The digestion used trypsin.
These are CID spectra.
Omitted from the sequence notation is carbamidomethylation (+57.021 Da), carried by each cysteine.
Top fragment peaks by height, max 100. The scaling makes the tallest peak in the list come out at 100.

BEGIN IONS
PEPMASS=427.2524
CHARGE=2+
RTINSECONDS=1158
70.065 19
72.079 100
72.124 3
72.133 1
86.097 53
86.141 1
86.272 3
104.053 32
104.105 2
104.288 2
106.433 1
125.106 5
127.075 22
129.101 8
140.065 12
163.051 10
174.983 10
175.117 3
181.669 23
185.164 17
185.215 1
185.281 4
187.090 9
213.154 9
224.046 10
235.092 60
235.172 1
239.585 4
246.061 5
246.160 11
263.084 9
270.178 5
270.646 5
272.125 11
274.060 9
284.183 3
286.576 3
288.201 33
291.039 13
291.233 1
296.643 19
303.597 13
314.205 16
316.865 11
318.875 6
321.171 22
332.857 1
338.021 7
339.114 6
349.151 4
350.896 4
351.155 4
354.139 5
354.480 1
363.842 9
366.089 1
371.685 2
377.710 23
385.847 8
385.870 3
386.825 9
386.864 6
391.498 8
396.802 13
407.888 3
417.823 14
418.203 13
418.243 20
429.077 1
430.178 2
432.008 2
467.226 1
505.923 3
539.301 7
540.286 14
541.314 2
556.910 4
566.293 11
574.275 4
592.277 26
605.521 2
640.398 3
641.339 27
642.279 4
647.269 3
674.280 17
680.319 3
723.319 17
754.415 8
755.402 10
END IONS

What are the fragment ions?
{"175.117": "y(1)", "288.201": "y(2)", "540.286": "y(4)", "270.646": "y(4)++", "641.339": "y(5)", "321.171": "y(5)++", "754.415": "y(6)", "377.710": "y(6)++", "213.154": "b(2)", "314.205": "b(3)", "566.293": "b(5)", "185.164": "a(2)", "418.243": "prec-H2O++", "354.139": "internal-THD", "72.079": "Imm-V", "86.097": "Imm-L/I"}

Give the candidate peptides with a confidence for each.
VLTHDLR (prob. 90%)